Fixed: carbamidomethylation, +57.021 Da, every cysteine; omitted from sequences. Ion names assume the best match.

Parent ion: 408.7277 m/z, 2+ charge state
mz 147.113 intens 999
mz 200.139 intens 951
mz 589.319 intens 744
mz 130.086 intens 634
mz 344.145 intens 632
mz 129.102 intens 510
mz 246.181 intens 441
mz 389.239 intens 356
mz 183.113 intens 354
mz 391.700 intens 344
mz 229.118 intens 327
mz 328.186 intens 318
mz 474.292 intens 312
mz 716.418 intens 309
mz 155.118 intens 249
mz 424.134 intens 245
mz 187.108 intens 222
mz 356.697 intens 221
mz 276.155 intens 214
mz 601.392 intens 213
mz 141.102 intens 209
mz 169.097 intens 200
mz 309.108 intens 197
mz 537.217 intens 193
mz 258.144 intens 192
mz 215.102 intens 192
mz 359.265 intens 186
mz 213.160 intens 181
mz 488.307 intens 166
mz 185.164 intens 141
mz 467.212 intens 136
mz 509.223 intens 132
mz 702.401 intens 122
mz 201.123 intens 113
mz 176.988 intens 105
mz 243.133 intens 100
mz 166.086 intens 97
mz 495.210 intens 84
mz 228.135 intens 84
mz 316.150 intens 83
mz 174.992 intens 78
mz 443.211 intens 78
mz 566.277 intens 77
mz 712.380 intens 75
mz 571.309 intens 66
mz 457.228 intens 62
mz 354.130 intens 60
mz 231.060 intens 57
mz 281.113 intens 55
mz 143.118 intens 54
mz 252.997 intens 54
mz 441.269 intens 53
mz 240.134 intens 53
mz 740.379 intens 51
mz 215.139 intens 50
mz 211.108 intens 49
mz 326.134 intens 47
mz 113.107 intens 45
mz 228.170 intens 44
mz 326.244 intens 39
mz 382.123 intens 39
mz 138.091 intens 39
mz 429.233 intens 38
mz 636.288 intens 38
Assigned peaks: 147.113 = y1, 200.139 = a2, 589.319 = y5, 130.086 = y1-NH3, 344.145 = int LDD, 129.102 = y1-H2O, 246.181 = y2, 328.186 = int DLV, 474.292 = y4, 359.265 = y3, 702.401 = y6, 228.135 = b2, 443.211 = int DDLV, 571.309 = y5-H2O, 457.228 = int LDDL, 211.108 = b2-NH3, 326.134 = b3-NH3, 228.170 = y2-H2O
Interpretation: NLDDLVK
Est. probability: 50%
Lower-ranked matches: NIDDLVK [50%]
Observed mass: 815.441 Da

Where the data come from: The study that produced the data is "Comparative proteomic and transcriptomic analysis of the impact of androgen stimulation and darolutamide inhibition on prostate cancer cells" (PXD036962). The sample material stems from Homo sapiens. The sample: strain: VCaP; material: prostate cancer cell line. Proteolysis was carried out with trypsin. For these measurements the instrument was Q Exactive Plus and fragmentation was done by HCD.